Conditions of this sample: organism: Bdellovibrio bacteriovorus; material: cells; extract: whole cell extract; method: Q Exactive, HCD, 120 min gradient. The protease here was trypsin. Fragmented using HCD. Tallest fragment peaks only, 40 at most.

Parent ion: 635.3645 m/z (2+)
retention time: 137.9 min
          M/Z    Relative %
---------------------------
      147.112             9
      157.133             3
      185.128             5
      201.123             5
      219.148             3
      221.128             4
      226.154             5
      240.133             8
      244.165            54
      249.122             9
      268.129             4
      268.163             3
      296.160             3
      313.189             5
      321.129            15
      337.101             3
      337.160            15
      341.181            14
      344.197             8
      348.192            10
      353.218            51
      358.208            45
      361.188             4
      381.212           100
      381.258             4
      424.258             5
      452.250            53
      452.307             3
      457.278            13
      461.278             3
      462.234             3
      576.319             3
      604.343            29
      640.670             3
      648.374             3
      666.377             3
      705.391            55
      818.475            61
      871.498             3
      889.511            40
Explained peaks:
y1 +K	147.112
y2 +P	244.165
y3 +N	358.208
y4 +V	457.278
y5 +F	604.343
y6 +T	705.391
y7 +L	818.475
y8 +A	889.511
b3 +[Gln->pyro-Glu]-QGV	268.129
b4 +L	381.212
b5 +A	452.250
b7 +LT	666.377
y2-H2O	226.154
y3-NH3	341.181
y6-H2O²⁺	344.197
y8-H2O	871.498
b7-H2O	648.374
a3	240.133
a4	353.218
int. LA-CO	157.133
int. LA	185.128
int. TF-CO	221.128
int. TF	249.122
int. TFV	348.192
int. FVN	361.188
int. LTFV	461.278
int. TFVN	462.234
Assignment: [Gln->pyro-Glu]-QGVLALTFVNPK
Assignment confidence: 0.99
Mods: cyclisation to pyroglutamate on the N-terminus | Formula: C60H96N14O16 | Precursor mass error: +1.2 ppm | Share of listed intensity explained: 90% | Residues whose order the peaks leave open: Q1-V3